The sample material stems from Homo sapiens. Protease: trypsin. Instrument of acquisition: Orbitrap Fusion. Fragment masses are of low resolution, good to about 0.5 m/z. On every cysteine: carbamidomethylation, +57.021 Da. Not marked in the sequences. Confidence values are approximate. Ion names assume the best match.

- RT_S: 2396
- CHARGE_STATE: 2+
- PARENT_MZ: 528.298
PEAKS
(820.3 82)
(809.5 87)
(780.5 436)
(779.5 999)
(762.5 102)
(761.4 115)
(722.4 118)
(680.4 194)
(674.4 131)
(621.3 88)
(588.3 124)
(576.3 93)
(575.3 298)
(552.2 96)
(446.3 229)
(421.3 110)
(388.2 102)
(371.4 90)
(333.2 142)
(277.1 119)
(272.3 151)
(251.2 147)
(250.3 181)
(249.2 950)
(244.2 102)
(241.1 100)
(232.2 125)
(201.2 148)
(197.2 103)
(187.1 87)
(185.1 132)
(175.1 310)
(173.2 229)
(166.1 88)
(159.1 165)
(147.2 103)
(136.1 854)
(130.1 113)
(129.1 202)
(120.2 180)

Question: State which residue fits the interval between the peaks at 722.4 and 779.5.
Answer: The gap is 57.1, which matches glycine (G), residue mass 57.0.

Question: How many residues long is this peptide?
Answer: It has 9 residues.

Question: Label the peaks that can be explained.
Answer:
175.1  y1
421.3  y3
621.3  y5
722.4  y6
779.5  y7
277.1  b2
761.4  y7-18
249.2  a2
120.2  Imm-F
780.5  y7 13C

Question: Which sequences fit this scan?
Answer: YIGTTVFVR
Chance of being right: 0.99

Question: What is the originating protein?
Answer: Repulsive guidance molecule B (RGMB, Q6NW40), residues 275 to 283.

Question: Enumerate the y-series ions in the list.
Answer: y1, y3, y5, y6 and y7.

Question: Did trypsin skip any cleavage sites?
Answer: Zero.